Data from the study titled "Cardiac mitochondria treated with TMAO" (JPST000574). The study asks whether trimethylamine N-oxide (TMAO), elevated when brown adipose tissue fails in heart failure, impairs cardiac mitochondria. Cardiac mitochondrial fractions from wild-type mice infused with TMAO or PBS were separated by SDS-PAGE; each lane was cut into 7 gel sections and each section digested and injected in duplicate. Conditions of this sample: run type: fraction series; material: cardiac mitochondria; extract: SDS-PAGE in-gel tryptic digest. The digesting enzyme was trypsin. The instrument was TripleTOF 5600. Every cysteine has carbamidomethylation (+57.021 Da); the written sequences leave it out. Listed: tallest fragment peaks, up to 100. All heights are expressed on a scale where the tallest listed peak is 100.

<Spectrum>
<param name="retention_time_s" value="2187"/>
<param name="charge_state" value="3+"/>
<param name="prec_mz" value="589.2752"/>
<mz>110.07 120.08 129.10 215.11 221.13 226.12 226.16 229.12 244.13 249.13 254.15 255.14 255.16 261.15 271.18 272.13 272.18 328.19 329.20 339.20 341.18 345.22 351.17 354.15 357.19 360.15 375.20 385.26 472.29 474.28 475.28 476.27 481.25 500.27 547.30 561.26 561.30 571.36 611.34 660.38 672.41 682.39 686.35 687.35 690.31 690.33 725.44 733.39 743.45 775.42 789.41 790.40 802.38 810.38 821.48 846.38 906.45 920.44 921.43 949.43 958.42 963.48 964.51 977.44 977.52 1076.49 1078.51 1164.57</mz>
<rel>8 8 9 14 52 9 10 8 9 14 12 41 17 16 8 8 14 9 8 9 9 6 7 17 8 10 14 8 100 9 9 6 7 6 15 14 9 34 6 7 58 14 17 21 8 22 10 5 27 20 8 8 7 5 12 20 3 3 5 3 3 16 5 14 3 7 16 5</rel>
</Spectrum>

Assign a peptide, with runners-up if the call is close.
{"TFTDHMLMVEWNNK": 0.99}

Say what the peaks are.
mz,ion
221.13,a2
846.38,b7
261.15,y2
375.20,y3
977.44,b8
249.13,b2
244.13,y2-NH3
357.19,y3-H2O
110.07,immonium H
120.08,immonium F
690.31,y5
1076.49,b9
1164.57,y9
920.44,y7
949.43,a8

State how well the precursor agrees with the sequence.
Calc. m/z 589.2727, error +4.2 ppm.

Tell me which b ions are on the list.
b2, b7, b8 and b9.

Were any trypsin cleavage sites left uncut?
No missed cleavages.

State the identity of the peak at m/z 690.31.
The identity of the m/z 690.31 peak is y5: the last 5 residues (EWNNK), charge 1+.